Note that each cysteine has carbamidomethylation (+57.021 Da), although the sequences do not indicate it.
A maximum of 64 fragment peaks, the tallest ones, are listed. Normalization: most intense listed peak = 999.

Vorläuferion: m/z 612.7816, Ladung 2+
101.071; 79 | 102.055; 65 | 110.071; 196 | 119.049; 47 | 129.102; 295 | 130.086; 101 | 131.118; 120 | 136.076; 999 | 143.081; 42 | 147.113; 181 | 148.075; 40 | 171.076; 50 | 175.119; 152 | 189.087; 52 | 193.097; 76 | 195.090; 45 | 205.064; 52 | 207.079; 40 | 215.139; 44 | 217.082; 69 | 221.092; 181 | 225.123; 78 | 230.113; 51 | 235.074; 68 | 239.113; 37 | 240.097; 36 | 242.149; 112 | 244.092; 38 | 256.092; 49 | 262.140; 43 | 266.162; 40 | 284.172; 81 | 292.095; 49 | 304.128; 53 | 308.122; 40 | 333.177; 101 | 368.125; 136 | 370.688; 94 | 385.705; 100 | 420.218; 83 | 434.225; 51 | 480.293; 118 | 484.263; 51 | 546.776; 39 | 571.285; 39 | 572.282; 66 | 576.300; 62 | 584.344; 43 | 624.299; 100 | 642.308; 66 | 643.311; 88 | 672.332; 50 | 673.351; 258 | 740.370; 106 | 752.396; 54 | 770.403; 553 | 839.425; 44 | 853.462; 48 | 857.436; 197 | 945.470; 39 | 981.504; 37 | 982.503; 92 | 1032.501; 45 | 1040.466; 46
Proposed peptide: YGM[Oxidation]SPPGSVADK [0.99]
Theoretical neutral mass: 1223.5492 Da; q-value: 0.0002; Protein match: Large ribosomal subunit protein uL24m (MRPL24, Q96A35); Organism: Homo sapiens
Explained peaks:
101.071; 79 <?> | 102.055; 65 <?> | 110.071; 196 <?> | 119.049; 47 <?> | 129.102; 295 <y1-H2O> | 130.086; 101 <y1-NH3> | 131.118; 120 <?> | 136.076; 999 <imm(Y)> | 143.081; 42 <?> | 147.113; 181 <y1> | 148.075; 40 <?> | 171.076; 50 <?> | 175.119; 152 <?> | 189.087; 52 <?> | 193.097; 76 <a2> | 195.090; 45 <?> | 205.064; 52 <internal GM[Oxidation]> | 207.079; 40 <internal M[Oxidation]S-CO> | 215.139; 44 <?> | 217.082; 69 <?> | 221.092; 181 <b2> | 225.123; 78 <?> | 230.113; 51 <?> | 235.074; 68 <internal M[Oxidation]S> | 239.113; 37 <?> | 240.097; 36 <?> | 242.149; 112 <?> | 244.092; 38 <?> | 256.092; 49 <?> | 262.140; 43 <y2> | 266.162; 40 <?> | 284.172; 81 <?> | 292.095; 49 <internal GM[Oxidation]S> | 304.128; 53 <b3-CH4SO> | 308.122; 40 <?> | 333.177; 101 <y3> | 368.125; 136 <b3> | 370.688; 94 <?> | 385.705; 100 <y8++> | 420.218; 83 <y9-H2O++> | 434.225; 51 <?> | 480.293; 118 <?> | 484.263; 51 <?> | 546.776; 39 <?> | 571.285; 39 <?> | 572.282; 66 <?> | 576.300; 62 <y6> | 584.344; 43 <?> | 624.299; 100 <?> | 642.308; 66 <?> | 643.311; 88 <?> | 672.332; 50 <?> | 673.351; 258 <y7> | 740.370; 106 <?> | 752.396; 54 <y8-H2O> | 770.403; 553 <y8> | 839.425; 44 <y9-H2O> | 853.462; 48 <?> | 857.436; 197 <y9> | 945.470; 39 <?> | 981.504; 37 <?> | 982.503; 92 <?> | 1032.501; 45 <?> | 1040.466; 46 <?>

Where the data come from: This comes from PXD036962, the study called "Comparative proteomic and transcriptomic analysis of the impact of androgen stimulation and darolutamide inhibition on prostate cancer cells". Sample organism: Homo sapiens. Conditions of this sample: strain: VCaP; material: prostate cancer cell line. The digestion used trypsin. For these measurements the instrument was Q Exactive Plus and fragmentation was done by HCD.